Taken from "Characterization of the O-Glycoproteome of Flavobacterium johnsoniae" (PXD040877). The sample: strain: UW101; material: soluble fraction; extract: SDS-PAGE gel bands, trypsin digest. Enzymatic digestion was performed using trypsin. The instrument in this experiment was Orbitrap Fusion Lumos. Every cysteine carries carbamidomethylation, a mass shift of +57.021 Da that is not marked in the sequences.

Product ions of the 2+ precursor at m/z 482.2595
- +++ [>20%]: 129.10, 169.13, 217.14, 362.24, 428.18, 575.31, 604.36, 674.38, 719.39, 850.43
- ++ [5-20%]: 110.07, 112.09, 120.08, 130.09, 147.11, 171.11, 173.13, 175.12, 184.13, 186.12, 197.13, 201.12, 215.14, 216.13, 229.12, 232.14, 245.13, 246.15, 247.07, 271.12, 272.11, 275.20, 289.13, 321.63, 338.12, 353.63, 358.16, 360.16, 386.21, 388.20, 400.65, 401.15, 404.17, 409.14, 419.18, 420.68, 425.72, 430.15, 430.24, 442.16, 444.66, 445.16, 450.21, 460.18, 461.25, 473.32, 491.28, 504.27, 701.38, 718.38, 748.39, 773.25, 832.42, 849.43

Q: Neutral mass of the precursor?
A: 962.504 Da, the result of (m/z minus 1.00728) times 2.

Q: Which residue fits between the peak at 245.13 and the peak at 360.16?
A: The residue mass of aspartate (D) is 115.03, which matches the gap of 115.03.

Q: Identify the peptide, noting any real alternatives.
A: IMDLESKK
Posterior probability: 99%

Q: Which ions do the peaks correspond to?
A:
y1-18: 129.10
y1-17: 130.09
y1: 147.11
a2: 217.14
b2: 245.13
y2: 275.20
internal DLE: 358.16
b3: 360.16
y3: 362.24
y7^2: 425.72
y4: 491.28
y5: 604.36
y6-18: 701.38
y6: 719.39
y7-18: 832.42
y7: 850.43

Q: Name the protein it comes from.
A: prolyl oligopeptidase (Fjoh_5032, A5F9U0), residues 172 to 179.